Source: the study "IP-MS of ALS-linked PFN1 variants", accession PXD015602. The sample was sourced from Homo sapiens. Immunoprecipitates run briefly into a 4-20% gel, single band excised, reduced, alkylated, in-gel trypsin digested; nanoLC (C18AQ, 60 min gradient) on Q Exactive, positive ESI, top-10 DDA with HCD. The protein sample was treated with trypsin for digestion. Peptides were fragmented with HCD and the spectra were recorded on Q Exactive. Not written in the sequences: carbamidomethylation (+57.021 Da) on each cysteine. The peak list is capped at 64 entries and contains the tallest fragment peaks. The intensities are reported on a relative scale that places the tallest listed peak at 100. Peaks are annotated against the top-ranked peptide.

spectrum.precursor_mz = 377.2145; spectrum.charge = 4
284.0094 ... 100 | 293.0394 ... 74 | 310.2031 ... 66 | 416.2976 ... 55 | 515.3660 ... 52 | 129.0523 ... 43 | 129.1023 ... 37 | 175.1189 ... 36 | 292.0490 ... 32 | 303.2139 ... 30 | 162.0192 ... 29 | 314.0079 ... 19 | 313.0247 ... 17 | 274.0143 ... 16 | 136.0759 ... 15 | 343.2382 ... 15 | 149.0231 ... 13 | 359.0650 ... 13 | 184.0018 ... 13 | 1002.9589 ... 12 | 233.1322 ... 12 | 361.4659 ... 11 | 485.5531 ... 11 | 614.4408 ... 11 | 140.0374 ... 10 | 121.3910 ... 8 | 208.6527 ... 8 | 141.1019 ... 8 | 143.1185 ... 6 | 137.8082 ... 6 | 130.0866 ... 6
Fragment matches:
y1: 175.1189
y2: 303.2139
y3: 416.2976
y3^2+: 208.6527
y4: 515.3660
y5: 614.4408
y6^2+: 343.2382
y8^3+: 310.2031
a2: 233.1322
Putative IDs:
1) M(+15.99)LTTDDKAVVLKR, 0.99
Modifications: oxidation on M1
Theoretical neutral mass: 1504.8283 Da
Mass error: +0.4 ppm
Explained intensity: 36%
Bond coverage: 7 of 12
Taxon: Homo sapiens
Observed mass: 1504.829 Da